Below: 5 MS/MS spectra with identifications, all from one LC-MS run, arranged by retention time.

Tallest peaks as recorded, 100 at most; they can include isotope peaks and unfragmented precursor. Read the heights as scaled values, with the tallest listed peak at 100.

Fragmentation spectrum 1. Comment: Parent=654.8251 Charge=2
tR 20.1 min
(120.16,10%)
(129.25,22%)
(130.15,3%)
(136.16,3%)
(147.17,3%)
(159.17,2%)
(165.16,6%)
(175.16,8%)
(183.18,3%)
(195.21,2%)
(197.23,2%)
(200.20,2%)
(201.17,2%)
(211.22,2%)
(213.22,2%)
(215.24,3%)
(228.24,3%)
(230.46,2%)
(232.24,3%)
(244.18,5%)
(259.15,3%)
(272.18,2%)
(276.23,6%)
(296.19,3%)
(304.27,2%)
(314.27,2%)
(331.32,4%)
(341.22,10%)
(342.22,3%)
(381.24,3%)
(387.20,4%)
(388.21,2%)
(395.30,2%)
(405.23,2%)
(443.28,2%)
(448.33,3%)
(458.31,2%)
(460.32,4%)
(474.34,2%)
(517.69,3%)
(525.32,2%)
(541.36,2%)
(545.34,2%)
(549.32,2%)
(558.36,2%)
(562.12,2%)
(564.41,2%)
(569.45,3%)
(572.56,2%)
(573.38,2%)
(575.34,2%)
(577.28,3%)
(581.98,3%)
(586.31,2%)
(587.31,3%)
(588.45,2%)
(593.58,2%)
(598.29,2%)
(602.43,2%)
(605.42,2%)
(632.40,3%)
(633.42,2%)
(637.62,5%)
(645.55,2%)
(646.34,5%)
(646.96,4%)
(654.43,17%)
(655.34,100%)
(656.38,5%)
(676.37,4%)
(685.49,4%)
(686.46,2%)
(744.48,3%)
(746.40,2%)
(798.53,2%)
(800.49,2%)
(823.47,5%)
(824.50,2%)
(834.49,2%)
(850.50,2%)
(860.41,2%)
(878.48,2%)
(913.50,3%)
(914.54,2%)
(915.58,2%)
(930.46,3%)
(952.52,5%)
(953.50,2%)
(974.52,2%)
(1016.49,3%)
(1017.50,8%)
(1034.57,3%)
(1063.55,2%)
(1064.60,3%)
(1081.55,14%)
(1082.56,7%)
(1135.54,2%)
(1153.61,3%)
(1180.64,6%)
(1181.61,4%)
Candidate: KVEEFVESEGR (prob. 0.99)
Modified residues: none
Error: -0.1 ppm
Cleavages seen: 9 of 10
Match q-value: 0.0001
Protein match: methylmalonyl-CoA mutase (A0A913XP54)
Peak identities: 120.16 imm F, 175.16 y1, 200.20 a2, 211.22 b2-NH3, 228.24 b2, 232.24 y2, 448.33 y4, 458.31 a4, 541.36 y9^2, 577.28 y5, 605.42 a5, 676.37 y6, 823.47 y7, 824.50 y7 13C, 930.46 b8-H2O, 952.52 y8, 953.50 y8 13C, 1063.55 y9-H2O, 1081.55 y9, 1082.56 y9 13C, 1180.64 y10, 1181.61 y10 13C

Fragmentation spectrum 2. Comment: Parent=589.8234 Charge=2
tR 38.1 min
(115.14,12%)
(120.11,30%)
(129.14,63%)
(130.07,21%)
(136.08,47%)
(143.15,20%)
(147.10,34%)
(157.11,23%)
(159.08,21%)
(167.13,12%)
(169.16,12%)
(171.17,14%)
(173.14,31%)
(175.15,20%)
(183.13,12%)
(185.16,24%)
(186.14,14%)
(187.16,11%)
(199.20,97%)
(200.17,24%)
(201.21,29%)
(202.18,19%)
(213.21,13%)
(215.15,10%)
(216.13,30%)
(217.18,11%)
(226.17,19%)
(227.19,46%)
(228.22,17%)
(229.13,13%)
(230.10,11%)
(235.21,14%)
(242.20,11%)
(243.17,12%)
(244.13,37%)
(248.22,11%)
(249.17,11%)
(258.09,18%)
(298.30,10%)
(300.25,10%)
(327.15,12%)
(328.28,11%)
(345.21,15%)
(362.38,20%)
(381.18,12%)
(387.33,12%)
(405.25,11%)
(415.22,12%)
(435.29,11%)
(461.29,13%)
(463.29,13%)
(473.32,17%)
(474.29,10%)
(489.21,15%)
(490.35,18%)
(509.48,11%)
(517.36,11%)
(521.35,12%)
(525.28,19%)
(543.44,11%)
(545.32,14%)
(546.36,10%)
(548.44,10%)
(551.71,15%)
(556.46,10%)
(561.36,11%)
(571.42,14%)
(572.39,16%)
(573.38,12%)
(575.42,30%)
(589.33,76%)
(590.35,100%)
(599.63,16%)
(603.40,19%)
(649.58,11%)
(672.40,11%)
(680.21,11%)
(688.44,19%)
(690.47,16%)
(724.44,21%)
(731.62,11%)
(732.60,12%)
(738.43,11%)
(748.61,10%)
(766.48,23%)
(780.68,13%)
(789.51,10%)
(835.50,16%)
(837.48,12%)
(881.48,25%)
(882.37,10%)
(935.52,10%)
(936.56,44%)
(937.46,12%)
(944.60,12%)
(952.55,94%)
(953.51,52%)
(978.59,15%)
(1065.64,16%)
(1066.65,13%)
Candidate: ILADYLQNTK (prob. 0.99)
Modified residues: none
Error: -1.7 ppm
Cleavages seen: 9 of 9
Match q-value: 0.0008
Protein match: Coatomer subunit epsilon (A0A913X3R3)
Peak identities: 129.14 y1-H2O, 136.08 imm Y, 147.10 y1, 199.20 a2, 227.19 b2, 248.22 y2, 298.30 b3, 345.21 y3-NH3, 362.38 y3, 473.32 y4-NH3, 490.35 y4, 603.40 y5, 766.48 y6, 881.48 y7, 882.37 y7 13C, 935.52 y8-NH3, 952.55 y8, 953.51 y8 13C, 1065.64 y9, 1066.65 y9 13C

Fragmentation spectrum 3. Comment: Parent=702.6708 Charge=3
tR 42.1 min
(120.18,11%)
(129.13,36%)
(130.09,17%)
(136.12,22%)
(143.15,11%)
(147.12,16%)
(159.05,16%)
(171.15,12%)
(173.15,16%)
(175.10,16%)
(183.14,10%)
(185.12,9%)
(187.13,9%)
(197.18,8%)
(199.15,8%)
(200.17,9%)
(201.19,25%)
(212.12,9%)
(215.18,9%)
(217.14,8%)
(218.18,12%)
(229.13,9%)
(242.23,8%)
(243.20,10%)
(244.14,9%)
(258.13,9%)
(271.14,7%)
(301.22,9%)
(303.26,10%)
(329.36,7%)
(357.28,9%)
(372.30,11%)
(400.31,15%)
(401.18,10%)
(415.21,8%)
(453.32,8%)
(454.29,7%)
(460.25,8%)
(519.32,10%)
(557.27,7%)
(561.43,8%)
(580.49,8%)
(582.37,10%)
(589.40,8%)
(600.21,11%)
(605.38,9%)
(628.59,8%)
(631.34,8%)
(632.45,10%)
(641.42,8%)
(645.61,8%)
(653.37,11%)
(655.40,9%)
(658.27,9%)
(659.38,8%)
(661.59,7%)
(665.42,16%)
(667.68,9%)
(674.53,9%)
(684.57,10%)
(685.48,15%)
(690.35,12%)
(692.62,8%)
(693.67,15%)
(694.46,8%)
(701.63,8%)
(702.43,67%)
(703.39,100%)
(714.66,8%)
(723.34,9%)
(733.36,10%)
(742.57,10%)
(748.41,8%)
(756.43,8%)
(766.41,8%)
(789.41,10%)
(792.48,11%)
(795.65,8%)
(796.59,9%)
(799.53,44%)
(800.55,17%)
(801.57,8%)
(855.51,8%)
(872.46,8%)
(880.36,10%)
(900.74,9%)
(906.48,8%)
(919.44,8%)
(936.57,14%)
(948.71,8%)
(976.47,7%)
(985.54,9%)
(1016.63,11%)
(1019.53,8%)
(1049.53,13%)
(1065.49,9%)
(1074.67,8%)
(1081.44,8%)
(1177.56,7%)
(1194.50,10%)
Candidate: LPNC(+57.02)FC(+57.02)SGEEIPNKLEAK (prob. 0.99)
Modified residues: carbamidomethylation on C4 and carbamidomethylation on C6
Error: -0.8 ppm
Cleavages seen: 9 of 17
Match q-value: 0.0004
Protein match: NodB homology domain-containing protein (A0A913WZ03)
Peak identities: 120.18 imm F, 129.13 y1-H2O, 147.12 y1, 200.17 y2-H2O, 201.19 y2-NH3, 218.18 y2, 400.31 y7^2, 460.25 y4, 665.42 y17^3, 685.48 y6-NH3, 799.53 y7, 800.55 y7 13C, 880.36 b15^2, 948.71 y16^2, 1065.49 b9, 1194.50 b10

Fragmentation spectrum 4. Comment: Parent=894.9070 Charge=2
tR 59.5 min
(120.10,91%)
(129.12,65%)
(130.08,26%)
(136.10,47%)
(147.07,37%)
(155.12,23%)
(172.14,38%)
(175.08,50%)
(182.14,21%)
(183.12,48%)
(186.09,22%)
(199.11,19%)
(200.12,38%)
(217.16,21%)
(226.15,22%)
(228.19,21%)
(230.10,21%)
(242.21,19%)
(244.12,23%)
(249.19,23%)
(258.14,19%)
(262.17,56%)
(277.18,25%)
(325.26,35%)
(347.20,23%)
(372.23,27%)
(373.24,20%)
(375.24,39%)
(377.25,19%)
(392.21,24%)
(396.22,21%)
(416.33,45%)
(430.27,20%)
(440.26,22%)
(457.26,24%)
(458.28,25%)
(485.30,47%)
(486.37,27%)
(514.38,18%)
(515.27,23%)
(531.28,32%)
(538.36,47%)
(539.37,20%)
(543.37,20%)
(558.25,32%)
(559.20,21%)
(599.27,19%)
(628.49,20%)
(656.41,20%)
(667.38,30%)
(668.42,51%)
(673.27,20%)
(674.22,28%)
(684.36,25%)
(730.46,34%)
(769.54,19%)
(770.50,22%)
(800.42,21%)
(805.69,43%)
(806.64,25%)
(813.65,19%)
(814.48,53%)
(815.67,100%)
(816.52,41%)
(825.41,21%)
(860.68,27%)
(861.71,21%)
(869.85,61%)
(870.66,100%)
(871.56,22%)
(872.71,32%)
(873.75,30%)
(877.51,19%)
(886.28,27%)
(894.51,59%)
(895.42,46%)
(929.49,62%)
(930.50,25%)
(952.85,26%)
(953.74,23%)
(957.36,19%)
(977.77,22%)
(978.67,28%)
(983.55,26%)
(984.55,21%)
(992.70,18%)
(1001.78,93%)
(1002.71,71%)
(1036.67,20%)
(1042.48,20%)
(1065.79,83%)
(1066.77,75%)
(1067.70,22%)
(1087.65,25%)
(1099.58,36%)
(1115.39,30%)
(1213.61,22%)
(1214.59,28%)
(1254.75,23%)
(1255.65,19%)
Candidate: QAFNDNGIDFEYLDK (prob. 0.99)
Modified residues: none
Error: -0.4 ppm
Cleavages seen: 12 of 14
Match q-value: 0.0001
Protein match: Aminopeptidase NAALADL1 (A0A913YRL4)
Peak identities: 120.10 imm F, 129.12 y1-H2O, 136.10 imm Y, 147.07 y1, 172.14 a2, 182.14 b2-H2O, 183.12 b2-NH3, 200.12 b2, 262.17 y2, 347.20 b3, 375.24 y3, 538.36 y4, 539.37 y4 13C, 558.25 b5-H2O, 667.38 y5, 673.27 b6-NH3, 814.48 y6, 929.49 y7, 930.50 y7 13C, 1042.48 y8, 1099.58 y9, 1213.61 y10

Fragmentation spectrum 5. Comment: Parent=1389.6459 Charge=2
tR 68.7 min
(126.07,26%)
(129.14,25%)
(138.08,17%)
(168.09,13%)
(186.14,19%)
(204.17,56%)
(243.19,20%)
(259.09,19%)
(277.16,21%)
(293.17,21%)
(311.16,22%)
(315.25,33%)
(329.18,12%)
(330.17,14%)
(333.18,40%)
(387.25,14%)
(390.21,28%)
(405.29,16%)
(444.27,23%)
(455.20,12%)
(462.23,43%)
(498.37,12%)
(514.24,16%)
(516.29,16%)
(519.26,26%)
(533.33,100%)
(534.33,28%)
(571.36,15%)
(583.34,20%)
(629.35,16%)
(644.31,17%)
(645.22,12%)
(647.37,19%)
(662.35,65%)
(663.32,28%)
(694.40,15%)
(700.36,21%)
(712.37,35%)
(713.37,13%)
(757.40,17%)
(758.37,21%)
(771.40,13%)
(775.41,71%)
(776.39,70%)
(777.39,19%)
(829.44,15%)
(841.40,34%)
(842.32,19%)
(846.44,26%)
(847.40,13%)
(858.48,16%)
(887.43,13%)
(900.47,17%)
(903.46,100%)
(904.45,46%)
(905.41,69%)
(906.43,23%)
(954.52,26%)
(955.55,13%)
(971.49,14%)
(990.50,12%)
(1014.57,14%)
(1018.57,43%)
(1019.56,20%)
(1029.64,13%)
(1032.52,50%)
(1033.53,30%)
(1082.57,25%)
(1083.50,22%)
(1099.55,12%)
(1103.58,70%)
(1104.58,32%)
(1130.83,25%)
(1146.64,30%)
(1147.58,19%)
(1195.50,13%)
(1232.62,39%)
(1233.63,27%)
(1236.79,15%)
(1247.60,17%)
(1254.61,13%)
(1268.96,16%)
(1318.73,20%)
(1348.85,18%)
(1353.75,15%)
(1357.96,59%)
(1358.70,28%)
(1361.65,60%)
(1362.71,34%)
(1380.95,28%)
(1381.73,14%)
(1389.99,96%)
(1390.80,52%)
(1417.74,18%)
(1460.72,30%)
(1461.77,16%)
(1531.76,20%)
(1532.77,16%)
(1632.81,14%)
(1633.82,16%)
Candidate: LEM(+15.99)EKEELQTAVEEAEGALEAEEGK (prob. 0.99)
Modified residues: oxidation on M3
Error: -1.0 ppm
Cleavages seen: 21 of 24
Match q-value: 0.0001
Peak identities: 129.14 y1-H2O, 186.14 y2-H2O, 204.17 y2, 243.19 b2, 315.25 y3-H2O, 333.18 y3, 390.21 b3, 444.27 y4-H2O, 462.23 y4, 516.29 y5-NH3, 519.26 b4, 533.33 y5, 534.33 y5 13C, 629.35 b5-H2O, 644.31 y6-H2O, 647.37 b5, 662.35 y6, 663.32 y6 13C, 757.40 y7-H2O or y15-H2O^2, 758.37 b6-H2O or y7-NH3, 775.41 y7, 829.44 y8-NH3, 846.44 y8, 847.40 y8 13C, 887.43 b7-H2O, 903.46 y9, 904.45 y9 13C, 905.41 b7, 906.43 b7 13C, 990.50 a8, 1018.57 b8, 1019.56 b8 13C, 1032.52 y10, 1033.53 y10 13C, 1103.58 y11, 1104.58 y11 13C, 1130.83 y21^2, 1146.64 b9, 1147.58 b9 13C, 1232.62 y12, 1233.63 y12 13C, 1247.60 b10, 1318.73 b11, 1361.65 y13, 1362.71 y13 13C, 1380.95 precursor-H2O^2, 1417.74 b12, 1460.72 y14, 1461.77 y14 13C, 1531.76 y15, 1532.77 y15 13C, 1632.81 y16, 1633.82 y16 13C

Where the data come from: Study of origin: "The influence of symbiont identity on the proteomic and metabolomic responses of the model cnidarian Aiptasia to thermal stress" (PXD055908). The sample was prepared from Exaiptasia diaphana. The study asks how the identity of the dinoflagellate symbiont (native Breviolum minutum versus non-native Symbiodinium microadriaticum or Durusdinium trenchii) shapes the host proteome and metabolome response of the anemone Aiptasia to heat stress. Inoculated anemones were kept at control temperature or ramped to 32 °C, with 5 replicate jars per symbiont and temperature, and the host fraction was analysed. Sample details: material: host tissue fraction (symbionts removed). Protein cleavage by trypsin. MS2 spectra: HCD, acquired on Orbitrap Fusion Lumos. Fragment tolerance: 0.5 m/z.